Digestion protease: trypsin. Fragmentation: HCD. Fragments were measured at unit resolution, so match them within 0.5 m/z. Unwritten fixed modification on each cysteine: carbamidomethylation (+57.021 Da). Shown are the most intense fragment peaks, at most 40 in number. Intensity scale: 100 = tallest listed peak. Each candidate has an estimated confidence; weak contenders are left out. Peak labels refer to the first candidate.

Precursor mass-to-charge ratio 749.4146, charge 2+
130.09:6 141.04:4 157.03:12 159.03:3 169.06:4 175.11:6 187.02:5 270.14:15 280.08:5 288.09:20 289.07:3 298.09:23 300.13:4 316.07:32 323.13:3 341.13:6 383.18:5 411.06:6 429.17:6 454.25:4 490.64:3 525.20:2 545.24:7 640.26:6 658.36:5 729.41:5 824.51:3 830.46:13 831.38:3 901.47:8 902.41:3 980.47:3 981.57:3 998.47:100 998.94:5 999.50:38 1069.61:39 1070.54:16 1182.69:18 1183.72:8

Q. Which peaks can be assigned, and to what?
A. {"157.03": "y1-H2O", "159.03": "imm. W", "175.11": "y1", "288.09": "a2", "298.09": "b2-H2O", "316.07": "b2", "341.13": "y3-H2O", "411.06": "b3-H2O", "429.17": "b3", "545.24": "y4", "658.36": "y5", "729.41": "y6", "830.46": "y7", "831.38": "y7 M+1", "901.47": "y8", "902.41": "y8 M+1", "980.47": "y9-H2O", "981.57": "y9-NH3", "998.47": "y9", "1069.61": "y10", "1070.54": "y10 M+1", "1182.69": "y11", "1183.72": "y11 M+1"}

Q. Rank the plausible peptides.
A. EWIAPATAIWIAR [99%]